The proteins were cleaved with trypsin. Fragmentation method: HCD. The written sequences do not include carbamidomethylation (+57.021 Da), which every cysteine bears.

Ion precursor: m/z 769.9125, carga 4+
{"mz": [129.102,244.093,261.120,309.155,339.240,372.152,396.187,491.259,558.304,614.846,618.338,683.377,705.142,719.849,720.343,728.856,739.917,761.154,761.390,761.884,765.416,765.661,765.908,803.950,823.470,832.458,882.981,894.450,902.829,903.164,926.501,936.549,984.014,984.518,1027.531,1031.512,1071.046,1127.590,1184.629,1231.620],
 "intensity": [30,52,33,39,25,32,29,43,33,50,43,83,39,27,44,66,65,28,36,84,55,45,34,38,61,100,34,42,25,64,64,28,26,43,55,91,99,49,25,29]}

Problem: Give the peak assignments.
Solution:
m/z 244.093: b3
m/z 339.240: int PLK
m/z 372.152: b4
m/z 558.304: y9^2+
m/z 614.846: y10^2+
m/z 683.377: y11^2+
m/z 739.917: y12^2+
m/z 765.416: precursor-H2O^4+
m/z 765.661: precursor-NH3^4+
m/z 765.908: precursor-NH3^4+ isotope
m/z 803.950: y13^2+
m/z 823.470: b8
m/z 832.458: y14^2+
m/z 882.981: y15^2+
m/z 926.501: y16^2+
m/z 936.549: b9
m/z 984.014: y17^2+
m/z 984.518: y8-H2O
m/z 1027.531: y18^2+
m/z 1071.046: y19^2+
m/z 1127.590: y20^2+

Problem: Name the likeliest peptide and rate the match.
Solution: AGDQPLKIISSDSTGQLHLLMVNETRPR
Conf.: 99%

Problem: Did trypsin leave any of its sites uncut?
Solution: Uncut after K7; total 1.

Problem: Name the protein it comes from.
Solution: Diphthine methyltransferase (DPH7, Q9BTV6), residues 157 to 184.

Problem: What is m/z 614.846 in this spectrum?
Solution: m/z 614.846 is y10^2+: the last 10 residues (LLMVNETRPR), charge 2+.

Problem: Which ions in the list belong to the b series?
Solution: b3, b4, b8 and b9.